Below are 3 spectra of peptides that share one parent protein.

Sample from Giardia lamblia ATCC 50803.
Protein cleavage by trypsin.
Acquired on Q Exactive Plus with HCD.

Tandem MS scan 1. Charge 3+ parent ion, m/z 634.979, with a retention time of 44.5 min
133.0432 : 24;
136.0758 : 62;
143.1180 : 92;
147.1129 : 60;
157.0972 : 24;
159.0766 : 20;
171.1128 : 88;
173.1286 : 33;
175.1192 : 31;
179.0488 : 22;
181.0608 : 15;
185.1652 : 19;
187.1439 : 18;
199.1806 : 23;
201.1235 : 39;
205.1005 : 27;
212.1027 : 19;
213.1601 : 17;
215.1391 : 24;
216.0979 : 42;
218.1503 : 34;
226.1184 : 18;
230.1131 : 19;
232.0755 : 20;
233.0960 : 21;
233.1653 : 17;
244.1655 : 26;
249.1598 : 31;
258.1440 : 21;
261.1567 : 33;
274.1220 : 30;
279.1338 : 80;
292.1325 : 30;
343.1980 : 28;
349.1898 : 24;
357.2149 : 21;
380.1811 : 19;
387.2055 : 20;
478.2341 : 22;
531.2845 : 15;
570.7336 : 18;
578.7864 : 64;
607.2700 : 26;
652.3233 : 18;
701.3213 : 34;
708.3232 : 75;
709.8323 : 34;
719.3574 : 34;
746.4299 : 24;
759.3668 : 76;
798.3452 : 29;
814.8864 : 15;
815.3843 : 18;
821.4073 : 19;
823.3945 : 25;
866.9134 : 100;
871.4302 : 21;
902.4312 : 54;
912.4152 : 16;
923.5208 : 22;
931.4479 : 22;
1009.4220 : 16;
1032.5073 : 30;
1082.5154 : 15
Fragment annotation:
143.1180,a2
147.1129,y1
159.0766,int AS
171.1128,b2
187.1439,int IT-28
201.1235,y2-17
212.1027,int PN
215.1391,int IT
216.0979,int SQ
218.1503,y2
258.1440,b3
349.1898,y3
478.2341,y4
607.2700,y5
652.3233,y11(2+)
701.3213,y12-17(2+)
708.3232,y6
709.8323,y12(2+)
759.3668,y13(2+)
814.8864,y14-17(2+)
815.3843,y14-17(2+) M+1
821.4073,y7
823.3945,y14(2+)
866.9134,y15(2+)
871.4302,b8
902.4312,y16(2+)
1032.5073,y9
1082.5154,b10
Sequence: VASQVDRDPNITEEMAK (near certain)

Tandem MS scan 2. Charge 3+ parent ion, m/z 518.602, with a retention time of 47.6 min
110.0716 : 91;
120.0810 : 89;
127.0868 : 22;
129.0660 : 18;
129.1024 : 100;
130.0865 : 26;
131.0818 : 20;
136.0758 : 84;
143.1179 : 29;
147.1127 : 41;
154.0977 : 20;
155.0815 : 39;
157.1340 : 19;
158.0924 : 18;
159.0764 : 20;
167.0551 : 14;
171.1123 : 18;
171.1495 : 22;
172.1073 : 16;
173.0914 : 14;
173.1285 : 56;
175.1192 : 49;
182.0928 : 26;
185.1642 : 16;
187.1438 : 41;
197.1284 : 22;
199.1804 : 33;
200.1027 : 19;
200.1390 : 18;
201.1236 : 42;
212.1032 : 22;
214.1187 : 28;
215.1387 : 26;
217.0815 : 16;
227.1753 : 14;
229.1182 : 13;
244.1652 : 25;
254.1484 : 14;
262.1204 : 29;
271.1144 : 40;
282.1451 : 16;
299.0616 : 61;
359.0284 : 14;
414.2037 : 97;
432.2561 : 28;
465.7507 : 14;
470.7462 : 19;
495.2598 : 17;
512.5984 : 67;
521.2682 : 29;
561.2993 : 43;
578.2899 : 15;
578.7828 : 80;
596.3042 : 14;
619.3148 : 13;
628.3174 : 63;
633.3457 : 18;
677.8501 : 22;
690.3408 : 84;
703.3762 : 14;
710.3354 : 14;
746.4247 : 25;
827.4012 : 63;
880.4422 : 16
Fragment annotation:
110.0716,imm(H)
143.1179,int AV-28
158.0924,y1-17
171.1123,int AV
172.1073,a2
173.1285,int IS-28
175.1192,y1
182.0928,b2-18
187.1438,int TL-28
197.1284,int TL-18
200.1027,b2
201.1236,int IS
215.1387,int TL
217.0815,int DT
282.1451,b3-17
414.2037,y7(2+)
432.2561,y4
470.7462,y8(2+)
495.2598,b5-18
512.5984,p-18(3+)
521.2682,y9(2+)
561.2993,y5
578.7828,y10(2+)
596.3042,b6-18
619.3148,y11-18(2+)
628.3174,y11(2+)
677.8501,y12(2+)
690.3408,y6
827.4012,y7
Sequence: QAVVDTLHEEGISR (near certain)

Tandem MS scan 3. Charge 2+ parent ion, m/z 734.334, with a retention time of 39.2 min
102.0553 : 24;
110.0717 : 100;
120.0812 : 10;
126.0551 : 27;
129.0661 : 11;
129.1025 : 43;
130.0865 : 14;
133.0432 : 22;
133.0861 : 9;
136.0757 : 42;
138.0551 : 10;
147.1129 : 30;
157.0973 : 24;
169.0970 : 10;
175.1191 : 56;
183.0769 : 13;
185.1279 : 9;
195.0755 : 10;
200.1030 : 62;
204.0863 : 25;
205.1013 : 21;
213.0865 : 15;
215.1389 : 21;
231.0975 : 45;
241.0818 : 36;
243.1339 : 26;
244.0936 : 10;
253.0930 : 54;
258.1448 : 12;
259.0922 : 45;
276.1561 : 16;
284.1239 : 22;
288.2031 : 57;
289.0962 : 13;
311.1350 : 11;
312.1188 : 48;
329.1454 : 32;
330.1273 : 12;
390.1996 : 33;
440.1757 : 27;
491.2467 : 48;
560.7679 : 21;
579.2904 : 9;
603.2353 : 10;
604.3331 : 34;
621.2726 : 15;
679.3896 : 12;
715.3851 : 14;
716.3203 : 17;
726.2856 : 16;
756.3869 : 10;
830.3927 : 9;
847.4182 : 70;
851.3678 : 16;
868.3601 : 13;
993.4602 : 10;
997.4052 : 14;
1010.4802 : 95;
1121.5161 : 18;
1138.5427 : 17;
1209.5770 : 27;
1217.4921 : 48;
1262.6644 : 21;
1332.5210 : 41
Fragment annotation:
102.0553,a1
129.1025,y1-18
130.0865,y1-17
136.0757,imm(Y)
147.1129,y1
200.1030,int AQ
215.1389,int LT
231.0975,a2
241.0818,b2-18
243.1339,int EL
244.0936,int NE
258.1448,y2-18
259.0922,b2
276.1561,y2
311.1350,int EAQ-18
312.1188,b3-18
329.1454,int EAQ
330.1273,b3
390.1996,y3
440.1757,b4-18
491.2467,y4
560.7679,y9-18(2+)
604.3331,y5
830.3927,y7-17
847.4182,y7
993.4602,y8-17
1010.4802,y8
1121.5161,y9-17
1138.5427,y9
1209.5770,y10
Sequence: EEAQYNELTNEK (near certain)
Further peaks fit a co-eluting peptide: HDGYEC(+57.02)EAFADR, charge 2, m/z 735.29; its peaks: y1 175.1191, b2 253.0930, y5 579.2904, y7 868.3601, y8 997.4052, y10 1217.4921, y11 1332.5210

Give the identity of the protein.
Uncharacterized protein (GL50803_0086815, A8B4V3, Giardia intestinalis).

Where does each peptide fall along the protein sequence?
QAVVDTLHEEGISR (159-172), VASQVDRDPNITEEMAK (482-498), EEAQYNELTNEK (977-988).

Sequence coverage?
They cover 43 of 1216 residues (4%).